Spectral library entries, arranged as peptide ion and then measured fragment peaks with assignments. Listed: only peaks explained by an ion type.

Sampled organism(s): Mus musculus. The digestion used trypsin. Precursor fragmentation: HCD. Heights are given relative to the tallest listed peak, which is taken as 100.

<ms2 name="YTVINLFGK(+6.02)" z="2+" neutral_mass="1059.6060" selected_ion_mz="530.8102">
<peaks>
  <Peak Mz="120.0808" h="26" ann="imm(F)"/>
  <Peak Mz="135.1221" h="10" ann="y1-H2O"/>
  <Peak Mz="136.0755" h="100" ann="imm(Y)"/>
  <Peak Mz="136.1064" h="2" ann="y1-NH3"/>
  <Peak Mz="153.1328" h="7" ann="y1"/>
  <Peak Mz="173.1283" h="12" ann="int(TV-CO)"/>
  <Peak Mz="183.1123" h="6" ann="int(TV-H2O)"/>
  <Peak Mz="185.1642" h="7" ann="int(VI-CO)"/>
  <Peak Mz="200.1390" h="13" ann="int(IN-CO)"/>
  <Peak Mz="201.1229" h="8" ann="int(TV)"/>
  <Peak Mz="210.1541" h="13" ann="y2"/>
  <Peak Mz="213.1593" h="4" ann="int(VI)"/>
  <Peak Mz="228.1337" h="21" ann="int(IN)"/>
  <Peak Mz="237.1228" h="44" ann="a2"/>
  <Peak Mz="247.1071" h="26" ann="b2-H2O"/>
  <Peak Mz="265.1175" h="17" ann="b2"/>
  <Peak Mz="327.2018" h="18" ann="int(VIN)"/>
  <Peak Mz="341.2172" h="12" ann="int(INL)"/>
  <Peak Mz="346.1755" h="11" ann="b3-H2O"/>
  <Peak Mz="357.2215" h="27" ann="y3"/>
  <Peak Mz="375.2018" h="6" ann="int(NLF)"/>
  <Peak Mz="440.2859" h="8" ann="int(VINL)"/>
  <Peak Mz="470.3074" h="10" ann="y4"/>
  <Peak Mz="567.3225" h="2" ann="y5-NH3"/>
  <Peak Mz="584.3484" h="22" ann="y5"/>
  <Peak Mz="697.4325" h="26" ann="y6"/>
  <Peak Mz="796.5007" h="25" ann="y7"/>
  <Peak Mz="897.5487" h="9" ann="y8"/>
</peaks>
</ms2>
Reliability: 0.99

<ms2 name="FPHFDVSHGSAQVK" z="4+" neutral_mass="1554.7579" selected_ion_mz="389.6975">
<peaks>
  <Peak Mz="101.0715" h="6" ann="imm(Q)"/>
  <Peak Mz="110.0717" h="27" ann="imm(H)"/>
  <Peak Mz="120.0811" h="100" ann="imm(F)"/>
  <Peak Mz="129.1025" h="8" ann="y1-H2O"/>
  <Peak Mz="130.0865" h="6" ann="y1-NH3"/>
  <Peak Mz="147.1129" h="8" ann="y1"/>
  <Peak Mz="159.0768" h="2" ann="int(SA)"/>
  <Peak Mz="187.1080" h="2" ann="int(VS)"/>
  <Peak Mz="207.1243" h="4" ann="int(PH-CO)"/>
  <Peak Mz="235.1191" h="14" ann="int(PH)"/>
  <Peak Mz="246.1817" h="3" ann="y2"/>
  <Peak Mz="257.1399" h="2" ann="int(HF-CO)"/>
  <Peak Mz="263.1029" h="2" ann="int(FD)"/>
  <Peak Mz="285.1338" h="3" ann="int(HF)"/>
  <Peak Mz="363.6979" h="5" ann="y7^2+"/>
  <Peak Mz="382.1882" h="2" ann="b3"/>
  <Peak Mz="407.2150" h="3" ann="y8^2+"/>
  <Peak Mz="437.8866" h="10" ann="y12^3+"/>
  <Peak Mz="456.7503" h="2" ann="y9^2+"/>
  <Peak Mz="470.2404" h="3" ann="y13^3+"/>
  <Peak Mz="497.2159" h="2" ann="int(PHFD)"/>
  <Peak Mz="514.2642" h="3" ann="y10^2+"/>
  <Peak Mz="532.3104" h="2" ann="y5"/>
  <Peak Mz="587.7957" h="6" ann="y11^2+"/>
  <Peak Mz="589.3308" h="9" ann="y6"/>
  <Peak Mz="656.3242" h="3" ann="y12^2+"/>
  <Peak Mz="683.3175" h="2" ann="int(PHFDVS)"/>
  <Peak Mz="726.3926" h="3" ann="y7"/>
</peaks>
</ms2>
Reliability: 0.99

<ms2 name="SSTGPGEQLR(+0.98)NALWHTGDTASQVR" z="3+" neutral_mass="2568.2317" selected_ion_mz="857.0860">
<peaks>
  <Peak Mz="110.0718" h="41" ann="imm(H)"/>
  <Peak Mz="127.0870" h="15" ann="int(GP-CO)"/>
  <Peak Mz="155.0818" h="16" ann="int(GP)"/>
  <Peak Mz="159.0766" h="16" ann="int(TG)"/>
  <Peak Mz="159.0921" h="30" ann="imm(W)"/>
  <Peak Mz="175.0718" h="16" ann="b2"/>
  <Peak Mz="175.1193" h="32" ann="y1"/>
  <Peak Mz="186.0875" h="15" ann="int(NA)"/>
  <Peak Mz="212.1034" h="15" ann="int(GPG)"/>
  <Peak Mz="258.1085" h="26" ann="b3-H2O"/>
  <Peak Mz="284.1241" h="38" ann="int(PGE)"/>
  <Peak Mz="299.1721" h="13" ann="int(NAL)"/>
  <Peak Mz="315.1301" h="36" ann="b4-H2O"/>
  <Peak Mz="324.1451" h="13" ann="int(WH)"/>
  <Peak Mz="412.1835" h="20" ann="b5-H2O"/>
  <Peak Mz="527.2575" h="25" ann="y10-H2O^2+"/>
  <Peak Mz="536.2630" h="45" ann="y10^2+"/>
  <Peak Mz="620.2958" h="17" ann="y11-H2O^2+"/>
  <Peak Mz="629.3027" h="21" ann="y11^2+"/>
  <Peak Mz="661.3630" h="44" ann="y6"/>
  <Peak Mz="721.3610" h="14" ann="y13^2+"/>
  <Peak Mz="769.3816" h="15" ann="y14-H2O^2+"/>
  <Peak Mz="778.3854" h="73" ann="y14^2+"/>
  <Peak Mz="833.4113" h="68" ann="y8"/>
  <Peak Mz="904.9525" h="13" ann="y16-NH3^2+"/>
  <Peak Mz="913.4691" h="20" ann="y16^2+"/>
  <Peak Mz="934.4595" h="100" ann="y9"/>
  <Peak Mz="968.9874" h="23" ann="y17-NH3^2+"/>
  <Peak Mz="977.5010" h="25" ann="y17^2+"/>
  <Peak Mz="1033.5059" h="13" ann="y18-NH3^2+"/>
  <Peak Mz="1071.5181" h="77" ann="y10"/>
  <Peak Mz="1119.0569" h="15" ann="y20^2+"/>
  <Peak Mz="1139.0601" h="15" ann="y21-NH3^2+"/>
  <Peak Mz="1257.5978" h="41" ann="y11"/>
  <Peak Mz="1555.7538" h="16" ann="y14"/>
</peaks>
</ms2>
Reliability: 0.90